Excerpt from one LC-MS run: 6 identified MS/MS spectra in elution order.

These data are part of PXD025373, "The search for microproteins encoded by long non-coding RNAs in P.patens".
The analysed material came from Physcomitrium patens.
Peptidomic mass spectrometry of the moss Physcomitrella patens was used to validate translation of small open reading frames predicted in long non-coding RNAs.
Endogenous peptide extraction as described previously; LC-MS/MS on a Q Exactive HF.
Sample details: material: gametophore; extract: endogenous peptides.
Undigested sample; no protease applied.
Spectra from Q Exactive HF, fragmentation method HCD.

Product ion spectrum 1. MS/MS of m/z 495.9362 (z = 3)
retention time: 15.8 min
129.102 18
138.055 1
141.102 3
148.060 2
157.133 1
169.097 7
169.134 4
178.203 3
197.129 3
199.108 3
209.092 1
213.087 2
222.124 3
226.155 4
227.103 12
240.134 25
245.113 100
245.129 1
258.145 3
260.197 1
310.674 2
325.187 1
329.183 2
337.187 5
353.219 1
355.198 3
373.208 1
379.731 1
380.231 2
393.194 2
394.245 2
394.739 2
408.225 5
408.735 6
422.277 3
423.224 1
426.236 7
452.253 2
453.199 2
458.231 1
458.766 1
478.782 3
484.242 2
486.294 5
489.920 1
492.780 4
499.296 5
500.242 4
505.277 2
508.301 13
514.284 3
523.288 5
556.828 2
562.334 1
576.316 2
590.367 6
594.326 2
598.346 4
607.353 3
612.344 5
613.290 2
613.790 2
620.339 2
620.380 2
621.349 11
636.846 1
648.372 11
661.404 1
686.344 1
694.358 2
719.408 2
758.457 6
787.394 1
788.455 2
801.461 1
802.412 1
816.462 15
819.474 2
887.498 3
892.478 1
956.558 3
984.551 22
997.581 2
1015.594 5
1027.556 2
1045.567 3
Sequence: EKPAPAPKPVPEPE
How sure: near certain
Not ruled out: none
Peaks accounted for: {"y1": 148.060, "b3-H2O^2+": 169.097, "internal PV-CO": 169.134, "internal PV": 197.129, "internal KP": 226.155, "y2-H2O": 227.103, "b2-H2O": 240.134, "y2": 245.113, "b2": 258.145, "b3-H2O": 337.187, "b3": 355.198, "internal KPAP": 394.245, "b4-H2O": 408.225, "internal PKPV": 422.277, "internal PVPE": 423.224, "b4": 426.236, "y4-H2O": 453.199, "b9^2+": 458.766, "b10-H2O^2+": 499.296, "b5-H2O": 505.277, "b10^2+": 508.301, "b5": 523.288, "b11^2+": 556.828, "internal PAPAPK": 562.334, "b6-H2O": 576.316, "internal PAPKPV": 590.367, "b6": 594.326, "b12-H2O^2+": 612.344, "b12^2+": 621.349, "internal PKPVPE": 648.372, "b8-H2O": 801.461, "b8": 819.474, "y8": 892.478, "b10-H2O": 997.581, "b10": 1015.594}

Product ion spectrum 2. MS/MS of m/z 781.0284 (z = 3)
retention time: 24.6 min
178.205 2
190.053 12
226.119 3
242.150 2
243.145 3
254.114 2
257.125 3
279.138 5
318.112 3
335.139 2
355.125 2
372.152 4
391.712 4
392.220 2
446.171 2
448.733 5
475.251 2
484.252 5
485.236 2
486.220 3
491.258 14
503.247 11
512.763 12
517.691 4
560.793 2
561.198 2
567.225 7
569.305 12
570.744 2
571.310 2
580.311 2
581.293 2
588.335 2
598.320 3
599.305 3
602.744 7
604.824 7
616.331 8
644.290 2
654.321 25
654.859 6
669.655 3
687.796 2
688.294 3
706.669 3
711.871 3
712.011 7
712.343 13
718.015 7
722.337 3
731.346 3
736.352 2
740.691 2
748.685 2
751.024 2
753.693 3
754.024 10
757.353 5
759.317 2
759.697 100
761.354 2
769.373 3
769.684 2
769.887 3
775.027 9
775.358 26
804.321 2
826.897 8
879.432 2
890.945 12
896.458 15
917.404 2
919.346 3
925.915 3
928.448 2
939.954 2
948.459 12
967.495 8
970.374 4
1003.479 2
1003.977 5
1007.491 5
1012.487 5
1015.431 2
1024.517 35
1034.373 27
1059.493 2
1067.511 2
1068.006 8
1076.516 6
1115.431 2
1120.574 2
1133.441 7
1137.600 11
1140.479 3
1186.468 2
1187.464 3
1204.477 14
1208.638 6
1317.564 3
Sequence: [Acetyl]-M[Oxidation]QQDKDDDVALGANKYGTRSA
How sure: near certain
Not ruled out: none
Peaks accounted for: {"b1": 190.053, "internal ALG": 242.150, "internal NK": 243.145, "b2-CH4SO": 254.114, "internal QQ": 257.125, "b2": 318.112, "internal QQD": 372.152, "y7^2+": 391.712, "b3": 446.171, "y8^2+": 448.733, "y9-H2O^2+": 475.251, "y9^2+": 484.252, "y5": 491.258, "y10^2+": 512.763, "b8^2+": 517.691, "y11-NH3^2+": 560.793, "b4": 561.198, "b9^2+": 567.225, "y11^2+": 569.305, "b10^2+": 602.744, "y12^2+": 604.824, "y6": 654.321, "b12^2+": 687.796, "b12^2+ 13C": 688.294, "y14^2+": 711.871, "y20^3+": 718.015, "parent-CH4SO^3+": 759.697, "parent-H2O^3+": 775.027, "parent-NH3^3+": 775.358, "b6": 804.321, "y16^2+": 826.897, "y8-NH3": 879.432, "y17^2+": 890.945, "y8": 896.458, "b16-NH3^2+": 917.404, "b7": 919.346, "b16^2+": 925.915, "y18-NH3^2+": 939.954, "y18^2+": 948.459, "y9": 967.495, "b8-CH4SO": 970.374, "y19-H2O^2+": 1003.479, "y19-NH3^2+": 1003.977, "y10-NH3": 1007.491, "y19^2+": 1012.487, "y10": 1024.517, "b8": 1034.373, "y20-H2O^2+": 1067.511, "y20-NH3^2+": 1068.006, "y20^2+": 1076.516, "b9-H2O": 1115.431, "y11-NH3": 1120.574, "b9": 1133.441, "y11": 1137.600, "b10-CH4SO": 1140.479, "b10-H2O": 1186.468, "b10-H2O 13C": 1187.464, "b10": 1204.477, "y12": 1208.638, "b11": 1317.564}

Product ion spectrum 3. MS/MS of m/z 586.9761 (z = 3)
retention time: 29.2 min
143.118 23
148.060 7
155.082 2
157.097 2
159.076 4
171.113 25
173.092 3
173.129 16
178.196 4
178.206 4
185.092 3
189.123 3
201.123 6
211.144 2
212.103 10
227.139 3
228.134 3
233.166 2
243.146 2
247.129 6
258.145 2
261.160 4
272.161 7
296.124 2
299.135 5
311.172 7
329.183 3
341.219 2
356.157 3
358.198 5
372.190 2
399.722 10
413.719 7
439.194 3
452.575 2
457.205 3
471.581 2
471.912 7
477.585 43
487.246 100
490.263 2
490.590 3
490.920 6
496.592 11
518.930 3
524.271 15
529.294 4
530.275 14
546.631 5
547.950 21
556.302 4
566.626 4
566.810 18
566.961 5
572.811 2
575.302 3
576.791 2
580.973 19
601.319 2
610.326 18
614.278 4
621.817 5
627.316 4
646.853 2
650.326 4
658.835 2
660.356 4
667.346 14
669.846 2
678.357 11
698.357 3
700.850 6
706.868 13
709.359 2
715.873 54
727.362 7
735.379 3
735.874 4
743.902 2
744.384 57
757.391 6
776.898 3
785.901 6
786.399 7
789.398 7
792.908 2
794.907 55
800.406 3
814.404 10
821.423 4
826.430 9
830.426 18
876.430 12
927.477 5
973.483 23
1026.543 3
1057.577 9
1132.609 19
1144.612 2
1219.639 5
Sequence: VATGPNSPSARAGKEFLG
How sure: very likely
Not ruled out: none
Peaks accounted for: {"a2": 143.118, "internal GP": 155.082, "internal SP-CO": 157.097, "internal TG": 159.076, "b2": 171.113, "internal AT": 173.092, "internal SP": 185.092, "y2": 189.123, "internal PN": 212.103, "internal FL-CO": 233.166, "internal KE": 258.145, "internal FL": 261.160, "b3": 272.161, "internal PNS": 299.135, "b4-H2O": 311.172, "b4": 329.183, "internal GPNS": 356.157, "y15^3+": 496.592, "y16^3+": 530.275, "y11^2+": 566.810, "parent-H2O^3+": 580.973, "y12-H2O^2+": 601.319, "y12^2+": 610.326, "b7": 627.316, "y13-NH3^2+": 658.835, "y13^2+": 667.346, "y14-H2O^2+": 706.868, "y14^2+": 715.873, "y15-H2O^2+": 735.379, "y15-NH3^2+": 735.874, "y15^2+": 744.384, "b16-H2O^2+": 776.898, "b16^2+": 785.901, "y16-NH3^2+": 786.399, "y16^2+": 794.907, "y17-H2O^2+": 821.423, "y17^2+": 830.426, "y11": 1132.609, "y12": 1219.639}

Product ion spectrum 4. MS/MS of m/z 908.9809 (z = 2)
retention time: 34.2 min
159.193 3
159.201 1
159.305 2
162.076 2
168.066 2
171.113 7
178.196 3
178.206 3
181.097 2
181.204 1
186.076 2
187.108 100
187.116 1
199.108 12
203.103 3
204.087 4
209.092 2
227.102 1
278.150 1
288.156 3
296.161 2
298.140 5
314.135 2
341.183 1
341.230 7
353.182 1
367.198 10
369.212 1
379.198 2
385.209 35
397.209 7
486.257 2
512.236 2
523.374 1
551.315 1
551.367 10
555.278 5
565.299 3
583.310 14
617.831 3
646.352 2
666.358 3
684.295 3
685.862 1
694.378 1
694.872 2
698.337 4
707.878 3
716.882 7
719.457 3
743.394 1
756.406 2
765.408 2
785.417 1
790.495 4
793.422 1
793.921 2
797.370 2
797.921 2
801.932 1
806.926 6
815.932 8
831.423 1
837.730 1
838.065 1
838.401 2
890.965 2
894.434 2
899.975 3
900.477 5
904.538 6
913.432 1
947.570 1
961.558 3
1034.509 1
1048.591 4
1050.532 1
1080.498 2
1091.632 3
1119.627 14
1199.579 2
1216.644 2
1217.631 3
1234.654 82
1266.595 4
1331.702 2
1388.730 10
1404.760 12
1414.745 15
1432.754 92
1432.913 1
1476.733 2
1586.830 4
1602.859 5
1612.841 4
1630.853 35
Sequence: ALRPLPAANGSADPTPTPA
How sure: near certain
Not ruled out: none
Peaks accounted for: {"internal PT-CO": 171.113, "internal PT-H2O": 181.097, "y2": 187.108, "internal PT": 199.108, "internal PTP-H2O": 278.150, "y3": 288.156, "internal PTP": 296.161, "internal DPT": 314.135, "b3": 341.230, "y4-H2O": 367.198, "y4": 385.209, "internal PTPT": 397.209, "y5": 486.257, "a5": 523.374, "b12-H2O^2+": 551.315, "b5": 551.367, "y6-H2O": 565.299, "y6": 583.310, "b13^2+": 617.831, "b14^2+": 666.358, "y7": 698.337, "b15-H2O^2+": 707.878, "b15^2+": 716.882, "b7": 719.457, "b16-H2O^2+": 756.406, "b16^2+": 765.408, "b8": 790.495, "b17-H2O^2+": 806.926, "b17^2+": 815.932, "y9-H2O": 838.401, "parent-H2O^2+": 899.975, "parent-NH3^2+": 900.477, "b9": 904.538, "y10": 913.432, "b10": 961.558, "b11": 1048.591, "y12-H2O": 1080.498, "a12": 1091.632, "b12": 1119.627, "b13-H2O": 1216.644, "b13-NH3": 1217.631, "b13": 1234.654, "y14": 1266.595, "b14": 1331.702, "a15": 1404.760, "b15-H2O": 1414.745, "b15": 1432.754, "y16": 1476.733, "a17": 1602.859, "b17-H2O": 1612.841, "b17": 1630.853}

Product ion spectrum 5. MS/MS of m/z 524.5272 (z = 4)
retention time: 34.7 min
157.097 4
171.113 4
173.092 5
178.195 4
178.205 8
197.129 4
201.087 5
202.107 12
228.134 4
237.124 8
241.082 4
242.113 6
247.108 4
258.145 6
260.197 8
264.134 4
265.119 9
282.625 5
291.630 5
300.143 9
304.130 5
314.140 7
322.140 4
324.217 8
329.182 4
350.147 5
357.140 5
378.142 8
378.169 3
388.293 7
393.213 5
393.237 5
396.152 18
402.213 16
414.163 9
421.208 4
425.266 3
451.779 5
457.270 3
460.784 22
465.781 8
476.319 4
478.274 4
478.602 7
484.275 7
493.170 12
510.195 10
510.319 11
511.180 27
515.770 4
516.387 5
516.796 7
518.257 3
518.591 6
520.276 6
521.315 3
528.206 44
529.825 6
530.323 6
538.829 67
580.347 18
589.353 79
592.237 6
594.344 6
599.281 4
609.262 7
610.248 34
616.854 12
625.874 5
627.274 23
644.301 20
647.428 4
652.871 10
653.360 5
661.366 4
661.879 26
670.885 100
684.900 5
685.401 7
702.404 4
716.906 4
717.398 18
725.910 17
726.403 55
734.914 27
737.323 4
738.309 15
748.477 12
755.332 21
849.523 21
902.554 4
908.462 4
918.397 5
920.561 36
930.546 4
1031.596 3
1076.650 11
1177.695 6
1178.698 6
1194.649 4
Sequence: GPSGDNVQYTGVATTMKKLK
How sure: near certain
Not ruled out: none
Peaks accounted for: {"internal GV": 157.097, "internal VA": 171.113, "internal AT": 173.092, "internal VQ": 228.134, "internal YT-CO": 237.124, "b3": 242.113, "internal YT-H2O": 247.108, "internal TGV": 258.145, "y2": 260.197, "internal YT": 265.119, "internal YTG-H2O": 304.130, "internal YTG": 322.140, "y5^2+": 324.217, "internal TGVA": 329.182, "internal PSGD": 357.140, "y3": 388.293, "y11^3+": 393.237, "b5-H2O": 396.152, "b5": 414.163, "internal YTGV": 421.208, "y7^2+": 425.266, "y8-H2O^2+": 451.779, "y8^2+": 460.784, "b6-H2O": 510.195, "y9^2+": 510.319, "b6-NH3": 511.180, "y4": 516.387, "parent-NH3^4+": 520.276, "b6": 528.206, "y10-H2O^2+": 529.825, "y10-H2O^2+ 13C": 530.323, "y10^2+": 538.829, "y11-H2O^2+": 580.347, "y11^2+": 589.353, "a7": 599.281, "b7-H2O": 609.262, "b7-NH3": 610.248, "b7": 627.274, "y5": 647.428, "y12-H2O^2+": 661.879, "y12^2+": 670.885, "y13-H2O^2+": 725.910, "y13-NH3^2+": 726.403, "y13^2+": 734.914, "b8-H2O": 737.323, "b8-NH3": 738.309, "y6": 748.477, "b8": 755.332, "y7": 849.523, "y8-H2O": 902.554, "b9": 918.397, "y8": 920.561, "y10": 1076.650, "y11": 1177.695, "y11 13C": 1178.698}

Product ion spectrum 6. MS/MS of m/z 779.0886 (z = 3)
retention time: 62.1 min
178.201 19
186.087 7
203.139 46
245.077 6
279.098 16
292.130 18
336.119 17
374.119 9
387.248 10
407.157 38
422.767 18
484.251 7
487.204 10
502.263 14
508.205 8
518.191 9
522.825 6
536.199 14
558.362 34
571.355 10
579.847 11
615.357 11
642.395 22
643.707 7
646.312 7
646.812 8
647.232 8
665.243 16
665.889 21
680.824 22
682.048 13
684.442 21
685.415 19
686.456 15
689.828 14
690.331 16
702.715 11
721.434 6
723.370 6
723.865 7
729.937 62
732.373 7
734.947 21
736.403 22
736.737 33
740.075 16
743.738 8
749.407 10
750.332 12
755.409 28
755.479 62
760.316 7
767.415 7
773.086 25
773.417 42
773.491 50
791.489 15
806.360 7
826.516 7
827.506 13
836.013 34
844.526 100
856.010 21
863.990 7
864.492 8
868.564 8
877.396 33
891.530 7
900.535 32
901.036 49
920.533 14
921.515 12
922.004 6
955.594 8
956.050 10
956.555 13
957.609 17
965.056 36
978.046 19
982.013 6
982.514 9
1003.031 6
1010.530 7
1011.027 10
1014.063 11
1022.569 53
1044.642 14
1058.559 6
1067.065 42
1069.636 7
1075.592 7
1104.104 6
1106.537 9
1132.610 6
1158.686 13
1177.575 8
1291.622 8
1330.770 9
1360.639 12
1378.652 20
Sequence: AGYDEELVKTANSIASKGKGILA
How sure: near certain
Not ruled out: none
Peaks accounted for: {"internal AN": 186.087, "y2": 203.139, "internal DE": 245.077, "internal YD": 279.098, "b3": 292.130, "internal GYD": 336.119, "internal DEE": 374.119, "y8^2+": 387.248, "b4": 407.157, "y9^2+": 422.767, "internal DEEL": 487.204, "a5": 508.205, "b5-H2O": 518.191, "y11^2+": 522.825, "b5": 536.199, "y6": 558.362, "y12^2+": 579.847, "b12^2+": 646.312, "b12^2+ 13C": 646.812, "b6-H2O": 647.232, "b6": 665.243, "y14^2+": 665.889, "b13-H2O^2+": 680.824, "y20^3+": 682.048, "y7": 686.456, "b13^2+": 689.828, "b13^2+ 13C": 690.331, "y15^2+": 729.937, "y21^3+": 736.403, "y21^3+ 13C": 736.737, "y22^3+": 755.409, "y8-H2O": 755.479, "b7-H2O": 760.316, "parent-H2O^3+": 773.086, "parent-NH3^3+": 773.417, "y8": 773.491, "y9-H2O": 826.516, "y9-NH3": 827.506, "y17^2+": 836.013, "y9": 844.526, "b8": 877.396, "y18-H2O^2+": 891.530, "y18^2+": 900.535, "y18^2+ 13C": 901.036, "y19-H2O^2+": 956.050, "y19-H2O^2+ 13C": 956.555, "y10": 957.609, "y19^2+": 965.056, "b19^2+": 982.013, "b19^2+ 13C": 982.514, "b20^2+": 1010.530, "b20^2+ 13C": 1011.027, "y20-NH3^2+": 1014.063, "y20^2+": 1022.569, "y11": 1044.642, "b21-NH3^2+": 1058.559, "b21^2+": 1067.065, "y21^2+": 1104.104, "b10": 1106.537, "y22^2+": 1132.610, "y12": 1158.686, "b11": 1177.575, "b12": 1291.622, "y14": 1330.770, "b13-H2O": 1360.639, "b13": 1378.652}